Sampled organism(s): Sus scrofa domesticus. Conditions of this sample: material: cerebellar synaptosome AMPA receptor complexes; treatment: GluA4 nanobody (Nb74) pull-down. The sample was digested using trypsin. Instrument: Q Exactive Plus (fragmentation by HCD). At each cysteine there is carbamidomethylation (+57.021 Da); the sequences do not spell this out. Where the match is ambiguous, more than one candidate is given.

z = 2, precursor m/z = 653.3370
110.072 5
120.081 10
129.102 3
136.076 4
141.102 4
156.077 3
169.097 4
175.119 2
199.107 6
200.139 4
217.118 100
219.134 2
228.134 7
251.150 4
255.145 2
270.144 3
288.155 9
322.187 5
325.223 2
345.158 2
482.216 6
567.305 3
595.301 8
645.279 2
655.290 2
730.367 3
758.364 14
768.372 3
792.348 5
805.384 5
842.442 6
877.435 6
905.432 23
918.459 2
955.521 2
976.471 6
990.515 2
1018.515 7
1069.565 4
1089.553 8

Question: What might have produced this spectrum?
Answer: IHACLYFIAPT - 0.99

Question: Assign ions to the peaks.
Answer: 217.118: y(2)+; 288.155: y(3)+; 251.150: b(2)+; 322.187: b(3)+; 482.216: b(4)+; 595.301: b(5)+; 758.364: b(6)+; 905.432: b(7)+; 1018.515: b(8)+; 1089.553: b(9)+; 199.107: y(2)-H2O+; 270.144: y(3)-H2O+; 567.305: a(5)+; 730.367: a(6)+; 877.435: a(7)+; 990.515: a(8)+; 141.102: internal-AP-CO; 169.097: internal-AP; 345.158: internal-ACL; 110.072: Imm-H; 120.081: Imm-F; 136.076: Imm-Y

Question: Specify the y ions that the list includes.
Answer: y2 and y3.